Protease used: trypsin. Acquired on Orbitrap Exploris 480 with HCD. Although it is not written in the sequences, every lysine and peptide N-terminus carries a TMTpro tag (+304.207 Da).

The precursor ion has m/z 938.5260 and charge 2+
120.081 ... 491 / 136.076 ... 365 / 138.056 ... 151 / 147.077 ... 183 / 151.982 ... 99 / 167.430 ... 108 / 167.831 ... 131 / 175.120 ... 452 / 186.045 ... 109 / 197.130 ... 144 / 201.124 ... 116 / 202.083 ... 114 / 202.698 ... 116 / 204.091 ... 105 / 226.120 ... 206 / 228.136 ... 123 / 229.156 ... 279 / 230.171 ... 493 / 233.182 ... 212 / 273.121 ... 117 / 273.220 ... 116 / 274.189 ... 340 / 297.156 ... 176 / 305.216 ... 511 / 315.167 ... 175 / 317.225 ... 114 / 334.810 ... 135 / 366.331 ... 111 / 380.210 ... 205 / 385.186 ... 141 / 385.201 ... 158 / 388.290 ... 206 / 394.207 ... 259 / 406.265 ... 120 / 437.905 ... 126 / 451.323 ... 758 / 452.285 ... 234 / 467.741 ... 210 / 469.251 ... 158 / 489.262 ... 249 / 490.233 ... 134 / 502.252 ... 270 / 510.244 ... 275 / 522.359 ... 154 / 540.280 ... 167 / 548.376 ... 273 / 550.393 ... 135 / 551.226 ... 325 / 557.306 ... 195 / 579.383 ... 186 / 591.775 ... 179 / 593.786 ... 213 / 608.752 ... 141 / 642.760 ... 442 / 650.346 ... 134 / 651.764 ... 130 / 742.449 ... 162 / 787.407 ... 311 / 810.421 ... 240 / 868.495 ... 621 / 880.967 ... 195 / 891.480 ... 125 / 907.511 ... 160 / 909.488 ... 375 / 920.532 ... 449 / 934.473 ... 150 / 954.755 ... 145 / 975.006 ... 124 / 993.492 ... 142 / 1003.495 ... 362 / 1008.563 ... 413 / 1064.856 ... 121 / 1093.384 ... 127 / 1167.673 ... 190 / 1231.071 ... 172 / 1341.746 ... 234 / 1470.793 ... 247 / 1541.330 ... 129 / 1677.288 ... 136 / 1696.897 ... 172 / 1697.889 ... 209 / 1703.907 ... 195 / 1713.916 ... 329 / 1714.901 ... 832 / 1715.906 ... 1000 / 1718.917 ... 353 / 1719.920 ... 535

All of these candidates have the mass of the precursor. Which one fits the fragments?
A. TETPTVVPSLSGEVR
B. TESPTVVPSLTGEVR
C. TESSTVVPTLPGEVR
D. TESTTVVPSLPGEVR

Select C (TESSTVVPTLPGEVR).

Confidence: very high, 99%
Assigned peaks: y8+ 868.495, tag ion 305.216, y1+ 175.120, b7+ 1008.563, b6+ 909.488, y2+ 274.189, y14+ 1470.793, b5+ 810.421, y13+ 1341.746, y5+ 557.306, y11+ 1167.673, y5-NH3+ 540.280, b6-H2O+ 891.480, b1+ 406.265